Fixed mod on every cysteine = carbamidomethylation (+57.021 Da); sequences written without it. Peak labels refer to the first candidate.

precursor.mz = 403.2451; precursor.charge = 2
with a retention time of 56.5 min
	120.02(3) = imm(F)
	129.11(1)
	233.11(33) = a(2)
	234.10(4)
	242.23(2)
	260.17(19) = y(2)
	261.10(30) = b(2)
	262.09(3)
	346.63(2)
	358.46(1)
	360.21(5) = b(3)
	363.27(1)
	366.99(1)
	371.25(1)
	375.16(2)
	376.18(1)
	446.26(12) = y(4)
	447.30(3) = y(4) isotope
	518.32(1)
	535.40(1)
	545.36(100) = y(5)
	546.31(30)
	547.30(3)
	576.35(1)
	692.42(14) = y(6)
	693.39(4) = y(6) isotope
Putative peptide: IFVADIK
How sure: 99%
Modified residues: none | Calculated mass: 804.4745 Da | Precursor error: +1.4 ppm | Explained intensity: 80% | Bond coverage: 4 of 6 | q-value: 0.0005 | Taxon: Mesomycoplasma hyopneumoniae | Neutral mass: 804.476 Da

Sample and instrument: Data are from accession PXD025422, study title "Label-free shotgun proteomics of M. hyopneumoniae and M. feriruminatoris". Organisms in this study: Mesomycoplasma hyopneumoniae 232 and Mycoplasma feriruminatoris. Conditions of this sample: strain: 232; material: cells; medium: Hayflick medium without glucose with 0.5% sodium pyruvate; time: 48 h growth. The protein sample was treated with trypsin for digestion. The mass spectrometer used was LTQ Orbitrap Velos, with CID as the fragmentation method. Fragment m/z values are accurate only to about 0.5.